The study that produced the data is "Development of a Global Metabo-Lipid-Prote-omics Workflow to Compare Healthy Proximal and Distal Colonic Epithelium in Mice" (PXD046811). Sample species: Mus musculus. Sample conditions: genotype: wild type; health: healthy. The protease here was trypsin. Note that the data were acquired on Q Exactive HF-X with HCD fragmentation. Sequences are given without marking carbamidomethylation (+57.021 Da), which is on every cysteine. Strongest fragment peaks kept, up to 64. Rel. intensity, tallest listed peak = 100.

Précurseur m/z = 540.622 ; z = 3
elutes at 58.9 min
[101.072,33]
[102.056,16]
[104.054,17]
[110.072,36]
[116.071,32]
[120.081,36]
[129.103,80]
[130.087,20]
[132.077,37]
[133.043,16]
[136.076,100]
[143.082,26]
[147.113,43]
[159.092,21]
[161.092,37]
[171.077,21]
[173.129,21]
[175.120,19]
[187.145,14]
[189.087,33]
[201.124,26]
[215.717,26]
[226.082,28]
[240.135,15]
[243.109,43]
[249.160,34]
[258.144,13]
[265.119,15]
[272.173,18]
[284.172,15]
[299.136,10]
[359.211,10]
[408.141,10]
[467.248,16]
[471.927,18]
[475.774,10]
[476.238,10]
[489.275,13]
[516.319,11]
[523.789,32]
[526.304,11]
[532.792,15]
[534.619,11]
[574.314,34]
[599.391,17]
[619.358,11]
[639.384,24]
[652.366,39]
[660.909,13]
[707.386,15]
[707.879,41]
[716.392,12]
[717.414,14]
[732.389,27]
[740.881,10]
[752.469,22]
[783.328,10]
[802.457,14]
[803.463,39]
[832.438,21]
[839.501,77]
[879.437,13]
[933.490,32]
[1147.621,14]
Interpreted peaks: 147.113 is y1 | 476.238 is y4 | 717.414 is y6 | 359.211 is y6^2 | 832.438 is y7 | 933.490 is y8 | 467.248 is y8^2 | 523.789 is y9^2 | 1147.621 is y10 | 574.314 is y10^2 | 716.392 is y13^2 | 189.087 is b2 | 129.103 is y1-H2O | 130.087 is y1-NH3 | 258.144 is y2-H2O | 707.386 is y13-H2O^2 | 707.879 is y13-NH3^2 | 171.077 is b2-H2O | 299.136 is b3-H2O | 161.092 is a2 | 534.619 is prec-H2O^3 | 101.072 is Imm-Q | 102.056 is Imm-E
Best candidate: STQGVTLTDLKEAEK - 0.99
Mods: none; Formula: C68H118N18O27; Calculated monoisotopic mass: 1618.8414 Da; Intensity explained: 36%; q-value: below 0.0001; Protein match: Protein phosphatase 1 regulatory subunit 12C (Ppp1r12c, Q3UMT1); Position in protein: 559-573; Protein's organism: Mus musculus; Measured neutral mass: 1618.844 Da